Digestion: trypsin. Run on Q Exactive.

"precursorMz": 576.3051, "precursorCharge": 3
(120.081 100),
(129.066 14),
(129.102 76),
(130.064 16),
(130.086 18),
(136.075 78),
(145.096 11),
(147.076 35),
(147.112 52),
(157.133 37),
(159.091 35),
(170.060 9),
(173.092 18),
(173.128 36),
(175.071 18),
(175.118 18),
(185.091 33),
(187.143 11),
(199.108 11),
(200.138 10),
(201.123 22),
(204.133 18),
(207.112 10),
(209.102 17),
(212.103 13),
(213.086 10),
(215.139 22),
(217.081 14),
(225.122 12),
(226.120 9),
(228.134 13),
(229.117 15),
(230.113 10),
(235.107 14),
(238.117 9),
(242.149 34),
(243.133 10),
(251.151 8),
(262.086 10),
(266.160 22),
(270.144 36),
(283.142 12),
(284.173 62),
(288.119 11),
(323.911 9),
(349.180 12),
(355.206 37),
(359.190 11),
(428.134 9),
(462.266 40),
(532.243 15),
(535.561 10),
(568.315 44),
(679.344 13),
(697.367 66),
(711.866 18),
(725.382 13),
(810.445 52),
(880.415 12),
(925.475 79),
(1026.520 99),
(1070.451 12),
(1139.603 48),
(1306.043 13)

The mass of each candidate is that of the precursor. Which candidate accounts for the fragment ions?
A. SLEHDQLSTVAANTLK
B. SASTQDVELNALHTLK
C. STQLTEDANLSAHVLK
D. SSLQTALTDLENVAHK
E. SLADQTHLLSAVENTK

The peptide is SSLQTALTDLENVAHK (D). Matches (b and y ions) = 2 for A, 1 for B, 1 for C, 11 for D and 2 for E.

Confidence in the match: confident, 99%
Assignments:
129.10  y1-H2O
130.09  y1-NH3
145.10  internal TA-CO
147.08  a2
147.11  y1
173.09  internal TA
173.13  internal SL-CO
175.07  b2
187.14  internal LT-CO
201.12  internal SL
209.10  internal AH
212.10  internal QT-H2O
215.14  internal LT
217.08  internal TD
225.12  internal LE-H2O
229.12  internal DL
230.11  internal QT
242.15  internal LQ
243.13  internal LE
266.16  y2-H2O
270.14  b3-H2O
284.17  y2
349.18  y6²⁺
355.21  y3
568.32  y5
679.34  y6-H2O
697.37  y6
711.87  y13-NH3²⁺
810.45  y7
925.48  y8
1026.52  y9
1139.60  y10